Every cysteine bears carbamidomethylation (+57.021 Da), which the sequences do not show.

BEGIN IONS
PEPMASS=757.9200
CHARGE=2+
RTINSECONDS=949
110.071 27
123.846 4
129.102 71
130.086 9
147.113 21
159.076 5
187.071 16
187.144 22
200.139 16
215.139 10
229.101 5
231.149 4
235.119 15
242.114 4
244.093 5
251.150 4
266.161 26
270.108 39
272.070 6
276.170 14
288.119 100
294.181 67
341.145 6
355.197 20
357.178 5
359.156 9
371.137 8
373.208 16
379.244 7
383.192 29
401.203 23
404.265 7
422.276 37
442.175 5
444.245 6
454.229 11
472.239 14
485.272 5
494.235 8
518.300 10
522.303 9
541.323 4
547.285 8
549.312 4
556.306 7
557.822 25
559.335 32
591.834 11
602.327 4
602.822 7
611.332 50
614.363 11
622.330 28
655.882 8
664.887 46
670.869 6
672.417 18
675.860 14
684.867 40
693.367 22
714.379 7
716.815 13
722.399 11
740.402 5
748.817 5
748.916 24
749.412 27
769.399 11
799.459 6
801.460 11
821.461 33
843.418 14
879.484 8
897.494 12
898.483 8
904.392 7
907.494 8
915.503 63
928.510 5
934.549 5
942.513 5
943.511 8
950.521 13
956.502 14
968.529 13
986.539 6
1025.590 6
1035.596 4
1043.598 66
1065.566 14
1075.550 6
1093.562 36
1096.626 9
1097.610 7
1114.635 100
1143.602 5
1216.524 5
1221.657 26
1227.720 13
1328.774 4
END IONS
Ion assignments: y1+ +K at 147.113 | y2+ +F at 294.181 | y3+ +K at 422.276 | y4+ +H at 559.335 | y5+ +L at 672.417 | y6+ +E at 801.460 | y7+ +N at 915.503 | y8+ +K at 1043.598 | y8++ at 522.303 | y9+ +A at 1114.635 | y9++ at 557.822 | y10+ +I at 1227.720 | y10++ at 614.363 | y11+ +T at 1328.774 | y11++ at 664.887 | y12++ +D at 722.399 | b2+ +AD at 187.071 | b3+ +T at 288.119 | b4+ +I at 401.203 | b5+ +A at 472.239 | b7+ +KN at 714.379 | b8+ +E at 843.418 | b9+ +L at 956.502 | b10+ +H at 1093.562 | b10++ at 547.285 | b11+ +K at 1221.657 | b11++ at 611.332 | b12++ +F at 684.867 | y1-H2O+ at 129.102 | y1-NH3+ at 130.086 | y2-H2O+ at 276.170 | y3-H2O+ at 404.265 | y4-H2O+ at 541.323 | y7-H2O+ at 897.494 | y7-NH3+ at 898.483 | y8-H2O+ at 1025.590 | y9-H2O+ at 1096.626 | y9-NH3+ at 1097.610 | y9-NH3++ at 549.312 | y11-H2O++ at 655.882 | b3-H2O+ at 270.108 | b4-H2O+ at 383.192 | b5-H2O+ at 454.229 | b10-H2O+ at 1075.550 | b11-H2O++ at 602.327 | b11-NH3++ at 602.822 | b12-H2O++ at 675.860 | a2+ at 159.076 | a4+ at 373.208 | a5+ at 444.245 | a9+ at 928.510 | a10+ at 1065.566 | precursor-H2O++ at 748.916 | precursor-NH3++ at 749.412 | int(TI-CO) at 187.144 | int(AK) at 200.139 | int(TI) at 215.139 | int(NE) at 244.093 | int(LH) at 251.150 | int(HK) at 266.161 | int(NEL) at 357.178 | int(LHK) at 379.244 | int(KNEL) at 485.272 | int(NELH) at 494.235 | immonium H at 110.071
Interpretation: ADTIAKNELHKFK
Posterior probability: 99%
Chemical formula: C68H111N19O20; Calculated mass: 1513.8253 Da; Bond coverage: 12 of 12; Organism: Homo sapiens; Stretches of unproven order: none

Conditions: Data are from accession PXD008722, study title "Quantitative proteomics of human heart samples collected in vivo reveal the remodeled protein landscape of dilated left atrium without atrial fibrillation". The sample was prepared from Homo sapiens. Deep label-free proteomics of cardiac biopsies taken during mitral valve surgery from patients with mitral valve regurgitation and dilated left atrium but no atrial fibrillation, comparing right atrium, left atrium and left ventricle. These runs cover only right atrial biopsies from three individuals, each pre-fractionated into 12 high-pH fractions. The proteins were cleaved with trypsin. Instrument: Q Exactive, HCD.